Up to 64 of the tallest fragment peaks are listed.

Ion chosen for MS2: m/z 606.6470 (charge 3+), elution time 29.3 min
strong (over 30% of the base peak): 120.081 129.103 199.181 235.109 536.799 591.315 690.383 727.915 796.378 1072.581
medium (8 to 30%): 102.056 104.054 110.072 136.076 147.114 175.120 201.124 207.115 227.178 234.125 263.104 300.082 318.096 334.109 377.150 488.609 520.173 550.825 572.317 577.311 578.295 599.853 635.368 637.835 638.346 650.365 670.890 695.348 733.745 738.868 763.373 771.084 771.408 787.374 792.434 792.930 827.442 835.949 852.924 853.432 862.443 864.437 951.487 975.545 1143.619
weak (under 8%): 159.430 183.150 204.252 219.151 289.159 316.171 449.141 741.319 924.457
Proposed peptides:
* LLDSDMAPLVAREMEK	99%
PTMs: none; Matched intensity: 45%; Cleavages seen: 11 of 15; Protein: Coenzyme A disulfide reductase (DEACI_2851, A0A8S0W420); Species: Acididesulfobacillus acetoxydans; Residues whose order the peaks leave open: A11-E15
Fragment matches:
| m/z | ion |
|---|---|
| 147.11 | y1 |
| 763.37 | y6 |
| 862.44 | y7 |
| 975.55 | y8 |
| 1072.58 | y9 |
| 536.80 | y9 2+ |
| 1143.62 | y10 |
| 572.32 | y10 2+ |
| 637.84 | y11 2+ |
| 695.35 | y12 2+ |
| 738.87 | y13 2+ |
| 796.38 | y14 2+ |
| 852.92 | y15 2+ |
| 227.18 | b2 |
| 129.10 | y1-H2O |
| 787.37 | y14-H2O 2+ |
| 199.18 | a2 |
| 300.08 | DSD-H2O internal |
| 318.10 | DSD internal |
| 334.11 | SDM internal |
| 102.06 | immonium E |
| 104.05 | immonium M |
| 853.43 | y15 2+ iso1 |
Looks chimeric with: DFNFVTDTVR (2+), giving y1 175.12, b2 263.10, b3 377.15, y5 591.32, y6 690.38, y8 951.49

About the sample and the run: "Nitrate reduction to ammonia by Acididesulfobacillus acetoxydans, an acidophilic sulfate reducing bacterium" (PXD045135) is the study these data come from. Organism(s): Acididesulfobacillus acetoxydans. Sample details: strain: DSM 29876; material: cells; medium: anoxic basal medium with glycerol and yeast extract; time: mid-exponential phase; treatment: nitrate as electron acceptor (20 mM nitrate). The digesting enzyme was trypsin. Mass spectrometer Orbitrap Exploris 480, fragmentation HCD.